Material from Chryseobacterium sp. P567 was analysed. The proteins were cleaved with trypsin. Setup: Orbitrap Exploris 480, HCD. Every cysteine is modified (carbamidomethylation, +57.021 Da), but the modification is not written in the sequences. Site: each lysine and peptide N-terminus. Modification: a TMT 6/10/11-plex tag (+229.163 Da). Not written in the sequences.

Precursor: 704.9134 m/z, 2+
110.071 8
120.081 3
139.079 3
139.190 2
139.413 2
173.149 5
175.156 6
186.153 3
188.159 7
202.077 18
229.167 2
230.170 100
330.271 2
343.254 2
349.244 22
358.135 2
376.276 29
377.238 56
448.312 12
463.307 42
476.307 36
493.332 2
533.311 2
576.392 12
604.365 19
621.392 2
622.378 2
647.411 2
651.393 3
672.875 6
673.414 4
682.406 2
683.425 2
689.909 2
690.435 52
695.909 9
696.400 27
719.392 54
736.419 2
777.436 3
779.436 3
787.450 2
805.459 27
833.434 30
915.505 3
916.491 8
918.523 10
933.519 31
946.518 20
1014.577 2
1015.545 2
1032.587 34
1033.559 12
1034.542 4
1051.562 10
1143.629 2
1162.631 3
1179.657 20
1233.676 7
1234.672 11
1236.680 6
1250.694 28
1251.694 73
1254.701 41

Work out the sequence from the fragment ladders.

With a charge of 2+, the precursor at m/z 704.9134 amounts to 1407.812 Da as a neutral molecule.

y series, reading in from the C-terminus, initial value water plus a proton (19.018):
y1 376.276: +357.258 = K(+229.16)
y2 463.307: +87.031 = S
y3 576.392: +113.085 = L/I
y4 690.435: +114.043 = N
y5 805.459: +115.024 = D
y6 933.519: +128.060 = Q
y7 1032.587: +99.068 = V
Delta (MH+ - last y): 376.23 = F with the terminal +229.16

b ions read from the N-terminal end; the starting point is a proton (1.007):
b1 377.238: +376.231 = F with the terminal +229.16
b2 476.307: +99.069 = V
b3 604.365: +128.058 = Q
b4 719.392: +115.027 = D
b5 833.434: +114.042 = N
b6 946.518: +113.084 = L/I
b7 1033.559: +87.041 = S
Spacing between the final b ion and MH+ minus water: 357.25 = K(+229.16)

This spectrum was matched to FVQDNISK, which has a computed mass of 1407.813 Da. Caveat: nothing in these steps tells L from I.

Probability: 0.99
Marked peaks:
m/z 120.081: Imm-F
m/z 230.170: cleaved tag
m/z 349.244: a1
m/z 358.135: int QDN
m/z 376.276: y1
m/z 377.238: b1
m/z 448.312: a2
m/z 463.307: y2
m/z 476.307: b2
m/z 576.392: y3
m/z 604.365: b3
m/z 673.414: y4-NH3
m/z 690.435: y4
m/z 695.909: precursor-H2O++
m/z 696.400: precursor-NH3++
m/z 719.392: b4
m/z 787.450: y5-H2O
m/z 805.459: y5
m/z 833.434: b5
m/z 915.505: y6-H2O
m/z 916.491: y6-NH3
m/z 918.523: a6
m/z 933.519: y6
m/z 946.518: b6
m/z 1014.577: y7-H2O
m/z 1015.545: b7-H2O
m/z 1032.587: y7
m/z 1033.559: b7